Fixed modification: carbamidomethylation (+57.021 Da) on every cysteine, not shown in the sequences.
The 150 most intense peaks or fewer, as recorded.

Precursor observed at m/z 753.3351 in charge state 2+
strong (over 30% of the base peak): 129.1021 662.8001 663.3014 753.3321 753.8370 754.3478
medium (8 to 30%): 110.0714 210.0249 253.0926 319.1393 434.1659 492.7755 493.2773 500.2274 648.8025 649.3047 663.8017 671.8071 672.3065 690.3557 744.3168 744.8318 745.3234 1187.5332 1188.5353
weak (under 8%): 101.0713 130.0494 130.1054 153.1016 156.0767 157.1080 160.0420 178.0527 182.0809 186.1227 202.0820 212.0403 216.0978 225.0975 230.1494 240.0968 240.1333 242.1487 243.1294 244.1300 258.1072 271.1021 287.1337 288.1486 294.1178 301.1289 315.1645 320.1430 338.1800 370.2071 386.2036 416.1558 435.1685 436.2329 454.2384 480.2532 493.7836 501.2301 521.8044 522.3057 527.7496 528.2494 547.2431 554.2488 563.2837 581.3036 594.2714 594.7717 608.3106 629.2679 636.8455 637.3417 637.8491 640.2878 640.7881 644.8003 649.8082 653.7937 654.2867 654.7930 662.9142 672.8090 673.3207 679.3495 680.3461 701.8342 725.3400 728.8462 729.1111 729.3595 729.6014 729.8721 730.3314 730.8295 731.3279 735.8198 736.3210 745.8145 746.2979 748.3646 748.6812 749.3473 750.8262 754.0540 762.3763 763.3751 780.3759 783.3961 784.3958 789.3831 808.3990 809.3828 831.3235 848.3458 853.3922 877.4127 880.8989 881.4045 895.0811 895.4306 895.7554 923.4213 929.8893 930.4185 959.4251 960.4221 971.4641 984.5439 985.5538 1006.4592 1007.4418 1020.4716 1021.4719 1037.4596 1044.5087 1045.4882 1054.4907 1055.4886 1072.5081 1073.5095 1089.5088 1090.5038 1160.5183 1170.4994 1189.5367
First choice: RMPDEDSKIDHY
Chance of being right: 99%
Next best: none
Theoretical neutral mass: 1504.6616 Da
Error: -4.0 ppm
Cleavages seen: 9 of 11
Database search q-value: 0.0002
Organism: Homo sapiens
Ions assigned:
  182.08 y1
  319.14 y2
  434.17 y3
  762.38 y6
  288.15 b2
  500.23 b4
  629.27 b5
  831.32 b7
  959.43 b8
  1072.51 b9
  1187.53 b10
  594.27 b10++
  662.80 b11++
  301.13 y2-H2O
  416.16 y3-H2O
  1054.49 b9-H2O
  527.75 b9-H2O++
  1170.50 b10-NH3
  653.79 b11-H2O++
  654.29 b11-NH3++
  1044.51 a9
  753.33 precursor++
  110.07 imm. H
  320.14 y2 iso1
  435.17 y3 iso1
  501.23 b4 iso1
  528.25 b9-H2O++ iso1
  594.77 b10++ iso1
  654.79 b11-NH3++ iso1
  663.30 b11++ iso1
  663.80 b11++ iso2
  753.84 precursor++ iso1
  763.38 y6 iso1
  960.42 b8 iso1
  1055.49 b9-H2O iso1
  1073.51 b9 iso1
  1188.54 b10 iso1
  1189.54 b10 iso2

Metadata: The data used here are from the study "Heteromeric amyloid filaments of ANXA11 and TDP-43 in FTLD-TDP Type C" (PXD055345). The sample comes from Homo sapiens. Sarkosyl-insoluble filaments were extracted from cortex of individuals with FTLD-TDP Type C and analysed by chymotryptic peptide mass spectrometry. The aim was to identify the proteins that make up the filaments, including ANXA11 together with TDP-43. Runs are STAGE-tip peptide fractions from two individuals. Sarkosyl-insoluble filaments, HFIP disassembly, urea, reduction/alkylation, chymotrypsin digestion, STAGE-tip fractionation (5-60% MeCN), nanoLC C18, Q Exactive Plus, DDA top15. Proteolysis: chymotrypsin. These are HCD spectra acquired on Q Exactive Plus.